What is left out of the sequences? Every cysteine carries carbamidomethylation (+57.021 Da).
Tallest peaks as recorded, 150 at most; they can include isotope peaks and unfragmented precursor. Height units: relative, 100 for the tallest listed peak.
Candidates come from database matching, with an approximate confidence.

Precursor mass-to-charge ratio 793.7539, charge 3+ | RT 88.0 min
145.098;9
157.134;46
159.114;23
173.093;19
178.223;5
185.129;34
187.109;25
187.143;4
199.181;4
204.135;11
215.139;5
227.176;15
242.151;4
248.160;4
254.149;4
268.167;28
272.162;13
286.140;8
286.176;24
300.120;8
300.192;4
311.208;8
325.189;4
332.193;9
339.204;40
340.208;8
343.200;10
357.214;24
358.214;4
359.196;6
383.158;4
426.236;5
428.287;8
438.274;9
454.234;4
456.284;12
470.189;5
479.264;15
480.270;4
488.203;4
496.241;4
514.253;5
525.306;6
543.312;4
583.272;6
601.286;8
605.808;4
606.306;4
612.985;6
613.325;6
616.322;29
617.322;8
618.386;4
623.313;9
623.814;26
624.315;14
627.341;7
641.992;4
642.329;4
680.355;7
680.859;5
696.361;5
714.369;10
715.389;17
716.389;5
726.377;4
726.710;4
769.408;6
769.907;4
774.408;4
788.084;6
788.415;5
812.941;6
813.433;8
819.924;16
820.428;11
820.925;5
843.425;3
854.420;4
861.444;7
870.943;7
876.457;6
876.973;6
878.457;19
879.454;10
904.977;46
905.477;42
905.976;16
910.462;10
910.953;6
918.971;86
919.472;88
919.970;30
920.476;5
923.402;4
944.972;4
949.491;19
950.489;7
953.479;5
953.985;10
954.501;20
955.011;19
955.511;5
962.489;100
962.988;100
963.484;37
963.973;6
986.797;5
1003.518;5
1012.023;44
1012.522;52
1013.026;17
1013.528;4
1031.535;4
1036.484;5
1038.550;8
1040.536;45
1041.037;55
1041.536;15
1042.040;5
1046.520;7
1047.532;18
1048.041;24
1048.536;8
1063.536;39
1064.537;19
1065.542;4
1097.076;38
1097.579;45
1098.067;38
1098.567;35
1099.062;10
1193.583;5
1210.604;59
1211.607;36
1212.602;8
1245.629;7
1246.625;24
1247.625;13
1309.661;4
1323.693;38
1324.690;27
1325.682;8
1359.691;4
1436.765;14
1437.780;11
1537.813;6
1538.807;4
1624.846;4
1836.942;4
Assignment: ALTAVSPDSTLLFNAYVHFQGK, high
Calculated mass: 2378.2270 Da
Error: +5.4 ppm
Backbone bonds with an ion: 18 of 21
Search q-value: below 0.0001
Observed mass: 2378.240 Da
Ion assignments: 145.10: internal TA-CO, 157.13: a2, 173.09: internal TA, 185.13: b2, 187.11: y2-NH3, 187.14: internal LT-CO, 199.18: internal LL-CO, 204.14: y2, 215.14: internal LT, 227.18: internal LL, 254.15: internal TAV-H2O, 268.17: b3-H2O, 272.16: internal TAV, 286.18: b3, 300.12: internal SPD, 332.19: y3, 339.20: b4-H2O, 340.21: b4-H2O 13C, 357.21: b4, 358.21: b4 13C, 359.20: internal TAVS, 428.29: a5, 438.27: b5-H2O, 456.28: b5, 479.26: y4, 480.27: y4 13C, 514.25: internal PDSTL, 525.31: b6-H2O, 543.31: b6, 605.81: y10++, 606.31: y10++ 13C, 616.32: y5, 617.32: y5 13C, 627.34: internal PDSTLL, 715.39: y6, 716.39: y6 13C, 769.41: y13++, 769.91: y13++ 13C, 788.08: parent-NH3+++, 788.42: parent-NH3+++ 13C, 812.94: y14++, 861.44: y15-H2O++, 878.46: y7, 879.45: y7 13C, 910.46: y16-NH3++, 918.97: y16++, 919.47: y16++ 13C, 919.97: y16++ 13C2, 920.48: y16++ 13C3, 949.49: y8, 950.49: y8 13C, 953.48: y17-H2O++, 953.99: y17-NH3++, 962.49: y17++, 962.99: y17++ 13C, 963.48: y17++ 13C2, 1003.52: y18-NH3++, 1012.02: y18++, 1012.52: y18++ 13C, 1013.03: y18++ 13C2, 1013.53: y18++ 13C3, 1038.55: b11-H2O, 1046.52: y9-NH3, 1047.53: y19++, 1048.04: y19++ 13C, 1048.54: y19++ 13C2, 1063.54: y9, 1064.54: y9 13C, 1065.54: y9 13C2, 1193.58: y10-NH3, 1210.60: y10, 1211.61: y10 13C, 1212.60: y10 13C2, 1323.69: y11, 1324.69: y11 13C, 1436.77: y12, 1437.78: y12 13C, 1537.81: y13, 1538.81: y13 13C, 1624.85: y14, 1836.94: y16

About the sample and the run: Cleavage enzyme: trypsin. Acquired on Orbitrap Fusion Lumos with HCD.